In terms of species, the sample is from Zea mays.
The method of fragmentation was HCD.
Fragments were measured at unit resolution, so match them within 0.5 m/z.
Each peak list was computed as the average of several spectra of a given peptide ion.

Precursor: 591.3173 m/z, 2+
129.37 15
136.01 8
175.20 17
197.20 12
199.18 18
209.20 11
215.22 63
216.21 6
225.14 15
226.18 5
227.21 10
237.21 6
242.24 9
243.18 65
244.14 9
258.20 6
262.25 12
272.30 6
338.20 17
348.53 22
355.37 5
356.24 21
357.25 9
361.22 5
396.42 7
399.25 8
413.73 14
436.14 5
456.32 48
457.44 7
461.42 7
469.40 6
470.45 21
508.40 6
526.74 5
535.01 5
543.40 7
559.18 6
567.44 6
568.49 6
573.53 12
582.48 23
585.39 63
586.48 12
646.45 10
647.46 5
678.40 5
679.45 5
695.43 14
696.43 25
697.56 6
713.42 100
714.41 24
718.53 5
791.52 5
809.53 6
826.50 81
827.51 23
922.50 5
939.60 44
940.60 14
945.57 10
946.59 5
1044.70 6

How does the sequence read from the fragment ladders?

Charge 2+ and m/z 591.3173 put the neutral mass of the precursor at 1180.620 Da.

y series | from C-terminus | start H2O + H+ (19.018):
y1 175.20: +156.18 = R
y2 262.25: +87.05 = S
y3 399.25: +137.00 = H
y4 456.32: +57.07 = G
y5 585.39: +129.07 = E
y6 713.42: +128.03 = K/Q
y7 826.50: +113.08 = L/I
y8 939.60: +113.10 = L/I
How far from the last y ion to MH+? 242.03 = a gap that fits E + L/I, or K/Q + N (order open)

b ions, from the N-terminus, starting at a proton (1.007):
b2 243.18: +242.17 = a gap that fits E + L/I, or K/Q + N (order open)
b3 356.24: +113.06 = L/I
b4 469.40: +113.16 = L/I

So far the sequence reads <gap 242.17>LL(K/Q)EGHSR, with masses in place of the unread parts. Leu and Ile weigh the same, so both are written L.

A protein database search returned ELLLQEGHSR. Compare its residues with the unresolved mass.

242.17 Da is EL, whose residues add up to 242.127.
Whole peptide: calculated 1180.620 Da, measured 1180.620.

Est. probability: 99%
Assigned peaks:
y1	175.20
a2	215.22
b2-H2O	225.14
b2	243.18
y2	262.25
b3-H2O	338.20
b3	356.24
y3	399.25
y7²⁺	413.73
y4	456.32
y4+i	457.44
b4	469.40
y8²⁺	470.45
y5-H2O	567.44
precursor-H2O²⁺	582.48
y5	585.39
y5+i	586.48
y6-H2O	695.43
y6-NH3	696.43
y6-NH3+i	697.56
y6	713.42
y6+i	714.41
y7-NH3	809.53
y7	826.50
y7+i	827.51
y8-NH3	922.50
y8	939.60
y8+i	940.60